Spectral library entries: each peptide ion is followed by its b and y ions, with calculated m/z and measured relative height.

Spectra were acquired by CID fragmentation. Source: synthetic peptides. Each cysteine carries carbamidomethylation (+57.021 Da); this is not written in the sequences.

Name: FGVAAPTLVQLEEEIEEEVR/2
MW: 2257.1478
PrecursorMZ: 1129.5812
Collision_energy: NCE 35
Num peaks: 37
375.203 3 b4
403.230 7 y3
446.240 14 b5
532.273 17 y4
644.340 7 b7
661.315 24 y5
701.838 6 y11++
751.373 1 y12++
757.424 31 b8
774.399 20 y6
807.915 5 y13++
856.493 30 b9
858.439 7 y14++
903.442 32 y7
906.965 92 y15++
942.483 49 y16++
978.002 10 y17++
984.551 11 b10
1027.536 6 y18++
1032.484 26 y8
1097.635 39 b11
1161.527 31 y9
1226.678 8 b12
1274.611 31 y10
1355.721 6 b13
1402.670 71 y11
1484.763 11 b14
1501.738 60 y12
1597.847 12 b15
1614.822 12 y13
1715.870 7 y14
1726.890 15 b16
1812.923 100 y15
1855.932 6 b17
1883.960 8 y16
1954.997 2 y17
1984.975 1 b18

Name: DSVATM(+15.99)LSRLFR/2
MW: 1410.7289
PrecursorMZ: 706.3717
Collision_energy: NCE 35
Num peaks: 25
302.135 1 b3
322.187 2 y2
373.172 1 b4
396.248 1 y6++
435.271 3 y3
469.766 1 y7++
474.219 1 b5
489.240 1 b9++
520.289 1 y8++
545.782 1 b10++
555.808 1 y9++
591.373 2 y4
605.342 2 y10++
619.316 1 b11++
648.858 100 y11++
678.405 6 y5
734.339 1 b7
791.489 1 y6
821.371 1 b8
938.524 1 y7
977.472 4 b9
1039.572 1 y8
1090.556 3 b10
1209.677 1 y10
1237.625 9 b11

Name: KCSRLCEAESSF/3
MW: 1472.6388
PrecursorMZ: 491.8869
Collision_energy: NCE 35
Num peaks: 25
166.086 17 y1
253.118 5 y2
266.637 1 b4++
289.133 1 b2
323.179 1 b5++
340.150 2 y3
376.165 1 b3
403.194 1 b6++
469.193 1 y4
503.234 1 b8++
532.266 1 b4
540.230 1 y5
549.748 1 y9++
567.755 10 b9++
593.264 1 y10++
611.271 16 b10++
645.350 2 b5
654.787 100 b11++
669.273 1 y6
673.279 5 y11++
805.381 1 b6
829.303 1 y7
942.387 1 y8
1005.460 1 b8
1098.488 1 y9

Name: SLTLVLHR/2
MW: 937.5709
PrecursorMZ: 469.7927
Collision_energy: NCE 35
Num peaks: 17
175.119 14 y1
201.123 19 b2
262.669 2 y4++
302.171 22 b3
312.178 33 y2
319.211 5 y5++
369.735 100 y6++
415.255 11 b4
425.262 78 y3
426.277 24 y7++
514.324 14 b5
524.330 77 y4
627.408 5 b6
637.414 46 y5
738.462 77 y6
764.466 15 b7
851.546 1 y7

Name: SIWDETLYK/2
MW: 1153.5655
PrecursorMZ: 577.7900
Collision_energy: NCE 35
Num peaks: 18
201.123 14 b2
310.176 4 y2
327.179 1 y5++
384.692 1 y6++
387.203 3 b3
423.260 2 y3
477.732 51 y7++
502.230 2 b4
524.308 3 y4
534.274 2 y8++
631.272 1 b5
653.350 4 y5
732.320 1 b6
768.377 14 y6
845.404 2 b7
954.457 100 y7
1008.467 3 b8
1067.541 1 y8

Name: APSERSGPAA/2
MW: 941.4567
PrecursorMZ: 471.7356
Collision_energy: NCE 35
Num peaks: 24
161.092 1 y2
169.097 7 b2
256.129 1 b3
258.145 6 y3
271.140 1 b5++
279.653 1 y6++
315.166 2 y4
343.167 4 b7++
344.175 1 y7++
385.172 2 b4
387.691 7 y8++
391.693 15 b8++
402.198 3 y5
427.212 59 b9++
436.217 100 y9++
541.273 6 b5
558.299 6 y6
628.305 3 b6
685.326 9 b7
687.342 5 y7
774.374 31 y8
782.379 1 b8
853.416 1 b9
871.427 2 y9

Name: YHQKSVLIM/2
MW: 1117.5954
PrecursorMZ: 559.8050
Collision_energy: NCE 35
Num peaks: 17
263.142 12 y2
279.145 22 b4++
301.130 29 b2
372.195 2 b6++
376.226 3 y3
428.737 27 b7++
429.188 27 b3
475.295 2 y4
478.273 18 y8++
485.279 100 b8++
644.315 2 b5
690.422 10 y6
743.383 7 b6
818.480 21 y7
856.468 25 b7
955.539 1 y8
969.552 9 b8

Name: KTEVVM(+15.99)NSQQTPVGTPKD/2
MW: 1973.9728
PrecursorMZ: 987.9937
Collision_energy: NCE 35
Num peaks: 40
359.193 39 y3
458.261 7 b4
460.240 7 y4
517.253 17 b9++
517.262 17 y5
557.329 15 b5
579.293 1 y11++
581.282 2 b10++
616.330 4 y6
631.806 1 b11++
636.315 1 y12++
680.332 1 b12++
704.365 8 b6
713.383 100 y7
758.377 1 b14++
759.367 3 y14++
808.901 4 y15++
814.430 31 y8
818.408 8 b7
857.427 2 b16++
873.422 4 y16++
905.440 7 b8
921.475 14 b17++
923.946 4 y17++
942.489 13 y9
1033.498 11 b9
1070.548 10 y10
1157.580 24 y11
1161.557 17 b10
1262.604 52 b11
1271.623 29 y12
1359.657 2 b12
1418.658 28 y13
1458.726 31 b13
1515.747 8 b14
1517.726 19 y14
1616.795 51 y15
1745.837 2 y16
1841.943 1 b17
1846.885 1 y17

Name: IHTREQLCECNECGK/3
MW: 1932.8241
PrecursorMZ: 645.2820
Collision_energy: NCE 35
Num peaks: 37
204.134 1 y2
247.107 1 y4++
251.150 16 b2
254.653 1 b4++
304.129 1 y5++
319.174 1 b5++
352.198 1 b3
364.165 6 y3
383.204 4 b6++
384.144 1 y6++
439.746 7 b7++
448.665 1 y7++
493.208 2 y4
508.299 1 b4
519.761 5 b8++
528.681 4 y8++
584.282 7 b9++
649.252 1 y10++
664.298 2 b10++
713.773 1 y11++
721.319 3 b11++
765.400 4 b6
767.281 11 y6
785.840 6 b12++
791.824 9 y12++
842.348 100 y13++
865.856 4 b13++
878.484 6 b7
896.324 11 y7
910.877 7 y14++
1038.515 1 b8
1056.354 8 y8
1167.557 1 b9
1169.438 1 y9
1297.497 1 y10
1426.540 1 y11
1441.631 1 b11

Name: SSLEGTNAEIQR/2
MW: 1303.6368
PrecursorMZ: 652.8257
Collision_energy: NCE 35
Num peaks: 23
288.155 5 b3
303.178 24 y2
416.220 39 y7++
416.262 39 y3
417.198 26 b4
444.730 1 y8++
474.219 5 b5
509.252 10 y9++
545.304 41 y4
565.794 53 y10++
575.267 6 b6
609.310 3 y11++
616.341 29 y5
689.310 6 b7
730.384 37 y6
760.347 15 b8
831.432 21 y7
888.453 100 y8
889.390 35 b9
1002.474 15 b10
1017.496 32 y9
1130.532 17 b11
1130.580 17 y10

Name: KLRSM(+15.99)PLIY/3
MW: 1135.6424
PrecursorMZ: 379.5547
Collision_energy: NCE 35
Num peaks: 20
182.081 19 y1
242.186 1 b2
243.163 1 b4++
295.165 1 y2
316.681 1 b5++
365.207 1 b6++
398.287 1 b3
408.249 1 y3
421.749 2 b7++
448.239 1 y7++
478.292 100 b8++
485.319 1 b4
505.302 1 y4
632.355 1 b5
652.337 1 y5
739.370 1 y6
842.492 1 b7
895.471 1 y7
955.576 1 b8
1008.555 1 y8

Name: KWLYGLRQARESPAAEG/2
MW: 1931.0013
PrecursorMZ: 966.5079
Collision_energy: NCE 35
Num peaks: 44
276.119 1 y3
315.182 1 b2
347.156 1 y4
428.266 2 b3
444.209 5 y5
444.215 5 y9++
508.244 1 y10++
523.301 1 b8++
531.241 3 y6
586.294 2 y11++
591.329 3 b4
636.870 9 b10++
642.836 2 y12++
648.350 3 b5
660.284 1 y7
671.347 4 y13++
701.391 16 b11++
744.907 10 b12++
752.879 4 y14++
761.434 5 b6
793.434 2 b13++
809.421 10 y15++
816.385 7 y8
828.952 7 b14++
864.471 15 b15++
887.422 10 y9
902.460 19 y16++
917.536 13 b7
928.992 100 b16++
1015.480 12 y10
1045.594 4 b8
1116.631 4 b9
1171.581 1 y11
1272.732 4 b10
1284.666 2 y12
1341.687 3 y13
1401.775 2 b11
1488.807 5 b12
1504.750 1 y14
1585.860 1 b13
1617.834 1 y15
1656.897 1 b14
1727.934 1 b15
1803.914 1 y16